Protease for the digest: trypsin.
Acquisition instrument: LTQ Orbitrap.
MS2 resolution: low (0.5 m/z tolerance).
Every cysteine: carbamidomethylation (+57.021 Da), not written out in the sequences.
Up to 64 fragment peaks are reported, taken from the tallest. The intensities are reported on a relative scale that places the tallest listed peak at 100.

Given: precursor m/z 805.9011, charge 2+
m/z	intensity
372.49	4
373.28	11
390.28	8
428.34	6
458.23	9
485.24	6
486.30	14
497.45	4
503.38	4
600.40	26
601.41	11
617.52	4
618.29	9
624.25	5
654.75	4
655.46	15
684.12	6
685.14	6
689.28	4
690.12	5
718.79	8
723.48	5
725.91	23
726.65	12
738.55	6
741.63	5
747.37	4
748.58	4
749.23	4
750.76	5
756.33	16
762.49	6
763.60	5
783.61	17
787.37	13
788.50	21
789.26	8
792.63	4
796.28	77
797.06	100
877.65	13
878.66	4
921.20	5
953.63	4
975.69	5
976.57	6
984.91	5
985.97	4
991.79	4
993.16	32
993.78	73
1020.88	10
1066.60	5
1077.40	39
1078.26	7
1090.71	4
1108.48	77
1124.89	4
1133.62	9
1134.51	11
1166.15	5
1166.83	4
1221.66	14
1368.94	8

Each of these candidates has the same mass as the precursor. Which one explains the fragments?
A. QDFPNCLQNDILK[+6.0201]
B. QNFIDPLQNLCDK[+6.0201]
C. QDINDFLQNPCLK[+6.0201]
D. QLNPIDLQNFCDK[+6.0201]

The answer is B, QNFIDPLQNLCDK[+6.0201].

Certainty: 0.99
Fragment matches: 797.06 parent-H2O++, 1108.48 y9, 993.78 y8, 600.40 b5-H2O, 783.61 y6, 655.46 y5, 486.30 b4-NH3, 1221.66 y10, 373.28 b3-NH3, 618.29 b5, 390.28 b3, 1368.94 y11, 428.34 y3, 485.24 b4-H2O, 976.57 y8-NH3, 975.69 y8-H2O, 1090.71 y9-H2O, 503.38 b4, 497.45 y8++